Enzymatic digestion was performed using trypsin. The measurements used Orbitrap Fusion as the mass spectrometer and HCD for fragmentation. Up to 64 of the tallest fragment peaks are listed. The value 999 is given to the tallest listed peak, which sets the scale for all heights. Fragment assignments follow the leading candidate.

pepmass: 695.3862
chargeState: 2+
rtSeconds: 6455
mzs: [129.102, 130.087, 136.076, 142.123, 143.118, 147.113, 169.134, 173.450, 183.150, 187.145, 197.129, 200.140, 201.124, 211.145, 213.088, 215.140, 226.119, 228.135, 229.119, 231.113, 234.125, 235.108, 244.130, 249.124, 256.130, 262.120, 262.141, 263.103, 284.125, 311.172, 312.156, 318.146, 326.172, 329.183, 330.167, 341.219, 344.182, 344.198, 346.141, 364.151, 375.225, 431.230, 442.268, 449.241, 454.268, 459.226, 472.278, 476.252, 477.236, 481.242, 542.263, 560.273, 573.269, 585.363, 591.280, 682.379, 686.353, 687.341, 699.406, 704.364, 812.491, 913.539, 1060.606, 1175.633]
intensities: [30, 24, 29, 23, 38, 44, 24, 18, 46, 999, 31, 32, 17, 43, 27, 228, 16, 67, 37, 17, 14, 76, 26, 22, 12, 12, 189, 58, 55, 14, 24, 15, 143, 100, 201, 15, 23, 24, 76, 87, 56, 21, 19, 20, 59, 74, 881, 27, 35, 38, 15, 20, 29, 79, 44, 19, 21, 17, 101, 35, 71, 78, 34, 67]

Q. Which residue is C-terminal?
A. Lysine, i.e. K.

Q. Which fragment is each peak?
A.
129.10: y1-18
130.09: y1-17
147.11: y1
183.15: internal IP-28
187.15: a2
197.13: b2-18
200.14: internal IN-28
201.12: internal LD-28
211.15: internal IP
215.14: b2
228.14: internal IN
229.12: internal LD
231.11: internal FT-18
235.11: internal DF-28
244.13: y2-18
249.12: internal FT
262.14: y2
263.10: internal DF
311.17: internal TIN-18
312.16: b3-18
326.17: internal PLD
329.18: internal TIN
330.17: b3
341.22: internal INI
346.14: internal DFT-18
364.15: internal DFT
375.23: y3
442.27: internal TINI
449.24: a4
454.27: y4-18
459.23: b4-18
472.28: y4
476.25: internal FTIN
477.24: b4
560.27: b5-18
585.36: y5
682.38: y6-17
699.41: y6
812.49: y7
913.54: y8
1060.61: y9
1175.63: y10

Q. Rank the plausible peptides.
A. TLDFTINIPLDK
Assignment confidence: 99%

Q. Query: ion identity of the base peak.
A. The peak at m/z 187.145 is assigned to a2, which represents the first 2 residues (TL), charge 1+, minus CO.

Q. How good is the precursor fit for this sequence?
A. The m/z should be 695.3848 in theory, so the error is +2.0 ppm.

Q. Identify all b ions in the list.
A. b2, b3 and b4.

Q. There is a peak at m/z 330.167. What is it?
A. The peak at m/z 330.167 is assigned to b3, which represents the first 3 residues (TLD), charge 1+.